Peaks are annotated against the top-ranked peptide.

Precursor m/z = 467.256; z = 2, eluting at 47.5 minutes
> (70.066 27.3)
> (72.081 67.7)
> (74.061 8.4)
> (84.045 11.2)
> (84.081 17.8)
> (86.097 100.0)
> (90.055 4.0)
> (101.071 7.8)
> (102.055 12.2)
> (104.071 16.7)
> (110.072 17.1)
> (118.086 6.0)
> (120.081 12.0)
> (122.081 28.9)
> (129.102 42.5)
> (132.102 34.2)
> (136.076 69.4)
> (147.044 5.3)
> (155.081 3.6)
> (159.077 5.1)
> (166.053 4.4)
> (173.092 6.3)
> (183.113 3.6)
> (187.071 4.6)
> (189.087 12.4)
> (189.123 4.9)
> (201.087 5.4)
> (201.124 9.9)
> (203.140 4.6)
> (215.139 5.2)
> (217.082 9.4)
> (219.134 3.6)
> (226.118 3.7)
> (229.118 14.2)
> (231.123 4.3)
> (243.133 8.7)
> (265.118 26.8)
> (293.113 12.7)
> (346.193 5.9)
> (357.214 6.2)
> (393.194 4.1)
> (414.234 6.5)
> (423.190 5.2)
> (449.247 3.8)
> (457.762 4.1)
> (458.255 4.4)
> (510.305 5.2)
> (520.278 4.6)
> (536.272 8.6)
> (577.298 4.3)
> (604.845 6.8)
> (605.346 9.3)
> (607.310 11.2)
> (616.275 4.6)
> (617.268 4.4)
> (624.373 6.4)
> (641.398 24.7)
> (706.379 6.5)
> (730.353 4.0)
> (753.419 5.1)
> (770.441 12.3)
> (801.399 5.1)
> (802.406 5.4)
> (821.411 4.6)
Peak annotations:
70.066 P immonium
72.081 V immonium
84.045 E-H2O immonium
84.081 K-NH3 immonium
86.097 L/I immonium
101.071 Q immonium
102.055 E immonium
132.102 y1
136.076 Y immonium
155.081 int GP
226.118 int PQ
243.133 y2-NH3
265.118 a2
293.113 b2
357.214 y3
393.194 b7-NH3++
414.234 y4
458.255 precursor-H2O++
520.278 b4
577.298 b5
624.373 y6-NH3
641.398 y6
753.419 y7-NH3
770.441 y7
802.406 b7
Potential peptides:
1) YEKVGPQL: 98%
PTMs: none
Formula: C43H68N10O13
Bonds covered: 5 of 7
Protein: ATPase MORC2 (MORC2, Q9Y6X9)
Position in protein: 394-401

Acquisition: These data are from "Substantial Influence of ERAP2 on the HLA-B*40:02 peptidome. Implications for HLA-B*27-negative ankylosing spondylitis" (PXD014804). Species sampled: Homo sapiens. Conditions of this sample: strain: HMy2.C1R transfected with HLA-B*40:02; material: B lymphoblastoid cells; extract: HLA class I-bound peptides (W6/32 immunoaffinity, acid elution). There was no protease digestion in this experiment. Instrument: Q Exactive (fragmentation by HCD).